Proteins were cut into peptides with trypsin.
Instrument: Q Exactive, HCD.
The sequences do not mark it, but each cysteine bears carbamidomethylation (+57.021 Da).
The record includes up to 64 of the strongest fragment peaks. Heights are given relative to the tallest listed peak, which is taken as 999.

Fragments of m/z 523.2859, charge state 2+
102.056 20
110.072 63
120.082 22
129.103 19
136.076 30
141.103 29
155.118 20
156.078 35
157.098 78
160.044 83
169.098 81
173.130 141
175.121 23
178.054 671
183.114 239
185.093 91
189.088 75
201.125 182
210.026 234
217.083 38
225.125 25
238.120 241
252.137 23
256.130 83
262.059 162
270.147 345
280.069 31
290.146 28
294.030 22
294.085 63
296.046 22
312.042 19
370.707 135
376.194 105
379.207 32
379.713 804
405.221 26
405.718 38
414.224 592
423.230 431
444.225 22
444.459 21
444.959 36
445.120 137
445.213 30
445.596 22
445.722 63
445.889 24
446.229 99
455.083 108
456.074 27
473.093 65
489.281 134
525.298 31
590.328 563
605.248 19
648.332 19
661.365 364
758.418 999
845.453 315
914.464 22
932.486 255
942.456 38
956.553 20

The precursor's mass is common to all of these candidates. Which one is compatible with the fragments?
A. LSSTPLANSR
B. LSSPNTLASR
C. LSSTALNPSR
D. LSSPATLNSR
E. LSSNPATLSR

D - LSSPATLNSR.

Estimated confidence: high
Marked peaks: 758.418 = y7 | 379.713 = y7++ | 414.224 = y8-H2O++ | 590.328 = y5 | 423.230 = y8++ | 661.365 = y6 | 270.147 = b3-H2O | 845.453 = y8 | 932.486 = y9 | 238.120 = internal SPA-H2O | 183.114 = b2-H2O | 201.125 = b2 | 173.130 = a2 | 370.707 = y7-H2O++ | 489.281 = y4 | 376.194 = y3 | 185.093 = internal SP | 256.130 = internal SPA | 169.098 = internal PA | 157.098 = internal SP-CO | 141.103 = internal PA-CO | 175.121 = y1